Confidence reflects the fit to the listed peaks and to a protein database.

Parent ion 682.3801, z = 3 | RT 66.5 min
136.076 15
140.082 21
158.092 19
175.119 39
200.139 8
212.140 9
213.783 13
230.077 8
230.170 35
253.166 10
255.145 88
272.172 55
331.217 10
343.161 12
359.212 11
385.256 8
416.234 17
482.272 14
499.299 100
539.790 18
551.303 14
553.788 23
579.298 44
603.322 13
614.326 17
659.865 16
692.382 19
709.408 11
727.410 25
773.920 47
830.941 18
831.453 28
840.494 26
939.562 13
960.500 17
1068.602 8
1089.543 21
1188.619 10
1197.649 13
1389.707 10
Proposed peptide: [+229.1629]-EGYLREEVLLDNIPR (confidence 99%)
Modifications: a TMT 6/10/11-plex tag on the N-terminus
Calculated monoisotopic mass: 2044.1156 Da
Error: +1.4 ppm
Explained intensity: 89%
Backbone bonds with an ion: 14 of 14
Source protein: WASH complex subunit 5 (Washc5, Q8C2E7)
Position in protein: 347-361
Measured neutral mass: 2044.118 Da
Matched peaks: 136.08 (imm. Y), 158.09 (y1-NH3), 175.12 (y1), 230.08 (int. DN), 230.17 (tag ion), 255.15 (y2-NH3), 272.17 (y2), 331.22 (a1), 343.16 (int. LDN), 359.21 (b1), 385.26 (y3), 416.23 (b2), 482.27 (y4-NH3), 499.30 (y4), 551.30 (a3), 553.79 (b7++), 579.30 (b3), 603.32 (b8++), 614.33 (y5), 659.87 (b9++), 692.38 (b4), 727.41 (y6), 773.92 (b11++), 830.94 (b12++), 831.45 (b5-NH3), 840.49 (y7), 939.56 (y8), 960.50 (b6-NH3), 1068.60 (y9), 1089.54 (b7-NH3), 1188.62 (b8-NH3), 1197.65 (y10)

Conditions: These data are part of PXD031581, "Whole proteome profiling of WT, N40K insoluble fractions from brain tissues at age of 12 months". The analysed material came from Mus musculus. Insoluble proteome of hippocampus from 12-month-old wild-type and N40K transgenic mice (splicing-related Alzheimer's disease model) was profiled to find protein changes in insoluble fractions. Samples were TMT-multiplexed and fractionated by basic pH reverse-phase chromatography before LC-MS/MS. Recorded for this sample: run type: fraction series; material: hippocampus; time: 12 months of age; extract: RIPA-insoluble fraction (8 M urea, 2% SDS); tmt mix: wild type and N40K transgenic; fraction: 36. Peptides were generated by digestion with trypsin. Spectra from Q Exactive HF, fragmentation method HCD.